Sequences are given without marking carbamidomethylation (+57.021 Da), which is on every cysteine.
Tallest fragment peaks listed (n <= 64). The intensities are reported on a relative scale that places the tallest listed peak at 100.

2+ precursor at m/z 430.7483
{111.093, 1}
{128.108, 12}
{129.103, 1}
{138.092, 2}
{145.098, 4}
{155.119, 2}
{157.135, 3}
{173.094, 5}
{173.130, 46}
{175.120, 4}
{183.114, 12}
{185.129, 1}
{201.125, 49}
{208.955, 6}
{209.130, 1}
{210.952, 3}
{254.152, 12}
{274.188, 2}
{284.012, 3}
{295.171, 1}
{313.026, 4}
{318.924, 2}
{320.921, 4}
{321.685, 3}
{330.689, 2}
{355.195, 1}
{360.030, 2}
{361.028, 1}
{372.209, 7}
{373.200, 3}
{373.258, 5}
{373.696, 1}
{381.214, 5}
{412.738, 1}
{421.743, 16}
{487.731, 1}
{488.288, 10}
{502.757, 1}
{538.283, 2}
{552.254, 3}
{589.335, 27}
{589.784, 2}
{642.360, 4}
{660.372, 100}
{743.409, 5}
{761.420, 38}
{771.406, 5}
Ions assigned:
175.120 y1
274.188 y2
373.258 y3
488.288 y4
589.335 y5
295.171 y5 2+
660.372 y6
330.689 y6 2+
761.420 y7
381.214 y7 2+
201.125 b2
642.360 y6-H2O
321.685 y6-H2O 2+
743.409 y7-H2O
372.209 y7-H2O 2+
183.114 b2-H2O
254.152 b3-H2O
173.130 a2
421.743 precursor-H2O 2+
145.098 TA-CO internal
173.094 TA internal
Best candidate: VTATDVVR, 99%
Modified residues: none; Formula: C36H65N11O13; Monoisotopic mass: 859.4763 Da; Precursor error: +6.6 ppm; From protein: Plastin-2 (LCP1, P13796); Species: Homo sapiens; Residues the ladder does not order: none

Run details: The sample was taken from Homo sapiens. Ion dissociation was performed by HCD.